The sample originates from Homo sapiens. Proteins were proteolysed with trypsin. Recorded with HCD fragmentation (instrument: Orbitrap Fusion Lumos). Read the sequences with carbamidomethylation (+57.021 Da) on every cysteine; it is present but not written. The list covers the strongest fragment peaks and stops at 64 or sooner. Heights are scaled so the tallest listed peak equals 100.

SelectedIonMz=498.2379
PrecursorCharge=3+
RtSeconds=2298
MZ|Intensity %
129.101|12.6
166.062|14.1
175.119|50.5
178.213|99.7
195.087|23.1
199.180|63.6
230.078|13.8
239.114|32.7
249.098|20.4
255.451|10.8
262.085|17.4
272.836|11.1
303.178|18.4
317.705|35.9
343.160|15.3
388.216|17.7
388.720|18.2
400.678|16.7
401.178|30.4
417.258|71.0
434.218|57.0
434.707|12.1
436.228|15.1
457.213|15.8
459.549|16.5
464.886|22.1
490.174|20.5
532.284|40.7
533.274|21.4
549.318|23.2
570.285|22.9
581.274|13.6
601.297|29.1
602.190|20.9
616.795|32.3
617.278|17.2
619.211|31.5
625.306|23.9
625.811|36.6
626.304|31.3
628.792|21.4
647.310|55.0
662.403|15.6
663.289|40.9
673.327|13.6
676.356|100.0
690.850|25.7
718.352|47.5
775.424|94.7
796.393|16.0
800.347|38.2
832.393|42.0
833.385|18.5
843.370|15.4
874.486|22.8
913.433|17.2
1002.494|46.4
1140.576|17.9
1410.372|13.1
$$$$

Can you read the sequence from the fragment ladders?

Given a precursor m/z of 498.2379 and a charge of 3+, the neutral mass equals 1491.692 Da.

Start at 19.018 (water plus a proton) and follow the y series from the C-terminus:
y1 175.119: +156.101 = R
y2 303.178: +128.059 = Q
y3 434.218: +131.040 = M
y? 676.356: +242.138 = tentatively E + L/I, or K + N, order unknown
y? 775.424: +99.068 = V
y? 874.486: +99.062 = V
Gap from the last y ion to MH+: 618.21 = a stretch that the mass alone does not identify

Start at 1.007 (a proton) and follow the b series from the N-terminus:
b2 262.085: +261.078 = tentatively C(+57.02) + T, or M(+15.99) + N, order unknown
b4 490.174: +228.089 = tentatively M + P, or N + N, order unknown
b5 619.211: +129.037 = E

These singly charged ions give only part of the sequence: [261.078 Da][228.089 Da]EVV[242.138 Da]MQR.

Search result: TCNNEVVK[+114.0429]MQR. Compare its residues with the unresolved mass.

- TC[+57.0215]: calculated 261.078, observed 261.078
- NN: calculated 228.086, observed 228.089
- K[+114.0429]: calculated 242.138, observed 242.138
Whole peptide: calculated 1491.692 Da, measured 1491.692.

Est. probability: 0.99
Peak assignments:
175.119,y1
262.085,b2
303.178,y2
343.160,int. NEV
388.216,y5^2+
434.218,y3
490.174,b4
602.190,b5-NH3
619.211,b5
676.356,y4
775.424,y5
874.486,y6